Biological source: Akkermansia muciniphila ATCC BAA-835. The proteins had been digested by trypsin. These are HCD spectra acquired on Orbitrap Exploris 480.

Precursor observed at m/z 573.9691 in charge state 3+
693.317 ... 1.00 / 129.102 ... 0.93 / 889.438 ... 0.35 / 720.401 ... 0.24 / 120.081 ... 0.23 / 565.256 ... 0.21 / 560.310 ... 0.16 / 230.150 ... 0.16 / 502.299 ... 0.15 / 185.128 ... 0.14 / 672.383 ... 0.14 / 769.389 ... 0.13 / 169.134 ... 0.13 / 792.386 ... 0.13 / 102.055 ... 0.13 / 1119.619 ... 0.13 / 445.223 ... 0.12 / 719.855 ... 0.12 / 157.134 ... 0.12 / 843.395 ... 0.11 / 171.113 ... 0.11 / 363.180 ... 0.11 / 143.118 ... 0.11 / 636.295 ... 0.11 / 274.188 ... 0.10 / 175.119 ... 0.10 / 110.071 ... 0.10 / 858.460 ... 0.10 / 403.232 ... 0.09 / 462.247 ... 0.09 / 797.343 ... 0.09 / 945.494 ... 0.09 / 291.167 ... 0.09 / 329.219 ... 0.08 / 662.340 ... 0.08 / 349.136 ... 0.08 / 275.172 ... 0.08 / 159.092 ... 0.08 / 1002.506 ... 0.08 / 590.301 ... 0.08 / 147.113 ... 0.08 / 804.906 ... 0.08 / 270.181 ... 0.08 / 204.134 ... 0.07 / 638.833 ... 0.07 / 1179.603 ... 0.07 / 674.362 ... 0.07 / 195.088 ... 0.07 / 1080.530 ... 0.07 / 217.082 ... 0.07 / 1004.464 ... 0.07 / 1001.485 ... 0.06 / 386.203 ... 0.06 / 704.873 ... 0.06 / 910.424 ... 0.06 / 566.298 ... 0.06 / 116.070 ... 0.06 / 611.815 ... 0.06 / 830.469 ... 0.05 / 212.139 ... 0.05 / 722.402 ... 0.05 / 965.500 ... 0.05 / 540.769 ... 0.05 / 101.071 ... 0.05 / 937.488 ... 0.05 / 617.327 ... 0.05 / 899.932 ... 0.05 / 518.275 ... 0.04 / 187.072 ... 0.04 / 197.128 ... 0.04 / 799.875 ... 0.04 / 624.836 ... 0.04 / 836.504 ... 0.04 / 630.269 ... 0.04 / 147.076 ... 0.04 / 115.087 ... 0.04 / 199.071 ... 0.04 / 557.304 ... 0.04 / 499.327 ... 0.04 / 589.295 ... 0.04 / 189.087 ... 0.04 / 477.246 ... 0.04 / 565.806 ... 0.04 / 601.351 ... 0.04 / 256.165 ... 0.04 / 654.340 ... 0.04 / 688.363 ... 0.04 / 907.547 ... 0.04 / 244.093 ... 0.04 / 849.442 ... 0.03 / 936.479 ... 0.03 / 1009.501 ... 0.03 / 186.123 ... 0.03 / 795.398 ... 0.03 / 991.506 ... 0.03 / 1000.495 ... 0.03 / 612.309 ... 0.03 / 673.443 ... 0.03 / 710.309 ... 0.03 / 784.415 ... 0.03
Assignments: imm Q 101.071, imm E 102.055, imm F 120.081, y1-H2O 129.102, y1 147.113, y3 275.172, b5-NH3^2+ 291.167, y4-NH3 386.203, y4 403.232, y5 502.299, y7 720.401, b7 784.415, y15-NH3^2+ 795.398, y8 849.442, y9 936.479, b9 1000.495
Candidates:
1) LKNELGESEFAVQGAK (probable, 90%)
Modifications: none
Formula: C75H122N20O26
Error: +0.9 ppm
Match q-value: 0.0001
Measured neutral mass: 1718.885 Da
Likely co-fragmented peptide: RYPIAAWSGK (2+), giving y2 204.134, y4 477.246, b6 672.383, b7 858.460, b8 945.494